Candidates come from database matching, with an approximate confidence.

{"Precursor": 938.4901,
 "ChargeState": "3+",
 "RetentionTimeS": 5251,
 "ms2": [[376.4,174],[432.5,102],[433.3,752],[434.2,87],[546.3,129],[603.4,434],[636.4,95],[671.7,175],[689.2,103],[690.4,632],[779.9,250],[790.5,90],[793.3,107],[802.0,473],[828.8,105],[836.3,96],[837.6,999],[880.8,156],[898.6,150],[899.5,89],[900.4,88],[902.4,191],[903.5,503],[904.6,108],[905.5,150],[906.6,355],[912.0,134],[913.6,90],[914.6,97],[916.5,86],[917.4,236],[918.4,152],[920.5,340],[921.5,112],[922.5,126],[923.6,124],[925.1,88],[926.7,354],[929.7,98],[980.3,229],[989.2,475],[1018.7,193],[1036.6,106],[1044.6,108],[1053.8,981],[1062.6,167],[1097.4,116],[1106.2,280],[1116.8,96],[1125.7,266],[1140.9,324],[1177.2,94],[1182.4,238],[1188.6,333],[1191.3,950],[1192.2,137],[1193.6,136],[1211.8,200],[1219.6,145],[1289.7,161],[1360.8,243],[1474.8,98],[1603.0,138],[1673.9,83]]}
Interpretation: (tmt)-TTQETIDK(ac)TANQASDTFSGIGK(tmt)
Posterior probability: 99%
Mods: a TMT 6/10/11-plex tag on the N-terminus, acetylation on K8 and a TMT 6/10/11-plex tag on K22
Calculated monoisotopic mass: 2812.4496 Da
Precursor error: -0.4 ppm
Share of listed intensity explained: 70%
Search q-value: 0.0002
Stretches of unproven order: T1-T2, Q3-T5, D15-T16
Peaks accounted for: [(376.4, "y1"), (432.5, "b2"), (433.3, "y2"), (434.2, "y2 isotope"), (546.3, "y3"), (603.4, "y4"), (690.4, "y5"), (790.5, "b5"), (802.0, "b12^2+"), (828.8, "b13-H2O^2+ or y21^3+"), (837.6, "y6"), (898.6, "y15^2+"), (903.5, "b6"), (904.6, "b6 isotope"), (929.7, "b15-H2O^2+"), (980.3, "b16-H2O^2+"), (989.2, "b16^2+"), (1018.7, "b7"), (1036.6, "y8-NH3"), (1053.8, "y8"), (1062.6, "b17^2+"), (1106.2, "b18^2+"), (1125.7, "b19-H2O^2+"), (1140.9, "y9"), (1182.4, "b20-H2O^2+"), (1188.6, "b8"), (1191.3, "b20^2+"), (1211.8, "y10"), (1219.6, "b21^2+"), (1289.7, "b9"), (1360.8, "b10"), (1474.8, "b11"), (1603.0, "b12"), (1673.9, "b13")]

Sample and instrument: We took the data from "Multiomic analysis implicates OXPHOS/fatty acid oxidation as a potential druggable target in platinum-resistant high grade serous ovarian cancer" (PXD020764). The origin of the sample is Homo sapiens. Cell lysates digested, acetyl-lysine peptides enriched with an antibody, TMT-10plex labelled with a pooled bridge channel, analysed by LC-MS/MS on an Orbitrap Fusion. Recorded for this sample: material: cells; health: high grade serous ovarian cancer; extract: acetyl-lysine peptide enrichment (acetylome); multiplexed conditions: cell line pairs (platinum-sensitive and resistant), carboplatin 8 h, 24 h or vehicle, plus bridge channel. The protein sample was treated with trypsin for digestion. Mass spectrometer Orbitrap Fusion, fragmentation CID. MS2 resolution: low (0.5 m/z tolerance).